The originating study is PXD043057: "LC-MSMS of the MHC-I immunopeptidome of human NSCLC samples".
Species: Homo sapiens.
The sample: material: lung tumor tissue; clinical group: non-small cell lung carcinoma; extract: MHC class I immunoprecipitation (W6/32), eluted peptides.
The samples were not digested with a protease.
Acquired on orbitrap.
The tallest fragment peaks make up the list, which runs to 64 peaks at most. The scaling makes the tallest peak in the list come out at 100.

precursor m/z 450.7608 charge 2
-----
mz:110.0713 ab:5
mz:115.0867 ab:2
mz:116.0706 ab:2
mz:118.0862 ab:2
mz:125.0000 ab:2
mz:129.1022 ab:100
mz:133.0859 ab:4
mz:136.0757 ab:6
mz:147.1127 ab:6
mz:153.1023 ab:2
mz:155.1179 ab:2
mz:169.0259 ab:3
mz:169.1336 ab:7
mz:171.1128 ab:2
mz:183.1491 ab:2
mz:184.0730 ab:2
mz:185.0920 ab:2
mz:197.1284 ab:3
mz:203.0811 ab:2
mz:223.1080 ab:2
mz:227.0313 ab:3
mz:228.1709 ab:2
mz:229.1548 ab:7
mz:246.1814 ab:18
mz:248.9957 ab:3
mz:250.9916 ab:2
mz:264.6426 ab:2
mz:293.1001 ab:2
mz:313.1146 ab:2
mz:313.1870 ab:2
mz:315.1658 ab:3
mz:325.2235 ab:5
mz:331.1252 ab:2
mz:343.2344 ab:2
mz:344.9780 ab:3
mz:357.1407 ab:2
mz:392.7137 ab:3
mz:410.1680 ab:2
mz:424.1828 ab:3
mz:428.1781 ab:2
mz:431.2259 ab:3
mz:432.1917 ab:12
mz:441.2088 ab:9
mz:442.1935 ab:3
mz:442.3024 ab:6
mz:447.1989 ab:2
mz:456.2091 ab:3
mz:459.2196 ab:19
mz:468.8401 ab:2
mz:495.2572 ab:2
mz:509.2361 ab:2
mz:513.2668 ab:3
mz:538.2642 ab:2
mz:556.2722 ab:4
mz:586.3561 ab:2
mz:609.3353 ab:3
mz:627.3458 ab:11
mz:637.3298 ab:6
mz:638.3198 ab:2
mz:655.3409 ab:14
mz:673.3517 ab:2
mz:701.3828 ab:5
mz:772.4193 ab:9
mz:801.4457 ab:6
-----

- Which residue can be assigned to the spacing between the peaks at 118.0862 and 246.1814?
  The spacing of 128.0952 matches lysine (K), whose residue mass is 128.0950.

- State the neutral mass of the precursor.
  With 1.00728 as the proton mass, (m/z − 1.00728) × 2 = 899.507 Da.

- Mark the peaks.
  {"118.09": "y1", "246.18": "y2", "442.30": "y4", "586.36": "y6", "701.38": "y7", "772.42": "y8", "315.17": "b3", "459.22": "b5", "556.27": "b6", "655.34": "b7", "228.17": "y2-H2O", "229.15": "y2-NH3", "441.21": "b5-H2O", "442.19": "b5-NH3", "538.26": "b6-H2O", "637.33": "b7-H2O", "638.32": "b7-NH3", "431.23": "a5", "627.35": "a7", "325.22": "internal PVK", "331.13": "internal ADGS", "357.14": "internal DGSP"}

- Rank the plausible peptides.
  KADGSPVKV 99%

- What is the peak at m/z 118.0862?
  The identity of the m/z 118.0862 peak is y1: the last residue (V), charge 1+.

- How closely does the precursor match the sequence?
  The calculated m/z is 450.7611, so the error is -0.6 ppm.

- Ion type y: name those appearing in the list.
  y1, y2, y4, y6, y7 and y8.

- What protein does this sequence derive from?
  Immunoglobulin lambda constant 7 (IGLC7, A0M8Q6), residues 43 to 51.